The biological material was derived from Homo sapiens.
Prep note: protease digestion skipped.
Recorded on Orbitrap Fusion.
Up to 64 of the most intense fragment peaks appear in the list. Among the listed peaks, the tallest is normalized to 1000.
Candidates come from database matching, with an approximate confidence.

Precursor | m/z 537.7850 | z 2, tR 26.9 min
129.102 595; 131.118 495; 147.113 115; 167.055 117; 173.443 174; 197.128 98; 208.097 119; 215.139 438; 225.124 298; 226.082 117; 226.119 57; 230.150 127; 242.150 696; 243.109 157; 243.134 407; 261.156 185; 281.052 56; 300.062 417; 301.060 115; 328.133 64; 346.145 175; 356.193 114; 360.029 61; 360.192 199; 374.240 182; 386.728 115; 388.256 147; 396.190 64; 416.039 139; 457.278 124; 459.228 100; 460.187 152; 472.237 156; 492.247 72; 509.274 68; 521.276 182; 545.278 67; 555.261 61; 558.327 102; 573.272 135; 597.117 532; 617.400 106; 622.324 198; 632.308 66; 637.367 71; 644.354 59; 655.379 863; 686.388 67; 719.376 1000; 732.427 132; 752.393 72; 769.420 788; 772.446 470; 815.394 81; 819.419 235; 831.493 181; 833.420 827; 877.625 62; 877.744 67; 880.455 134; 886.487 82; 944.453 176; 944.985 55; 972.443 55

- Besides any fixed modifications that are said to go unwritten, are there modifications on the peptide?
  Yes. Modification(s): oxidation on M6.

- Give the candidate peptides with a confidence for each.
  IQNPTM[Oxidation]INK - near certain, 99%

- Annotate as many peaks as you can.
  147.11 -> y1+; 261.16 -> y2+; 374.24 -> y3+; 521.28 -> y4+; 622.32 -> y5+; 719.38 -> y6+; 360.19 -> y6++; 833.42 -> y7+; 242.15 -> b2+; 356.19 -> b3+; 129.10 -> y1-H2O+; 457.28 -> y4-CH4SO+; 558.33 -> y5-CH4SO+; 655.38 -> y6-CH4SO+; 769.42 -> y7-CH4SO+; 944.45 -> y8-NH3+; 472.24 -> y8-H2O++; 225.12 -> b2-NH3+; 328.13 -> internal-PTM[Oxidation]-H2O; 346.15 -> internal-PTM[Oxidation]; 459.23 -> internal-PTM[Oxidation]I; 460.19 -> internal-NPTM[Oxidation]; 573.27 -> internal-PTM[Oxidation]IN
Likely co-fragmented peptide: LEVDTKKQI [z=2] - 243.13 -> b2+; 388.26 -> y3+; 617.40 -> y5+; 732.43 -> y6+; 831.49 -> y7+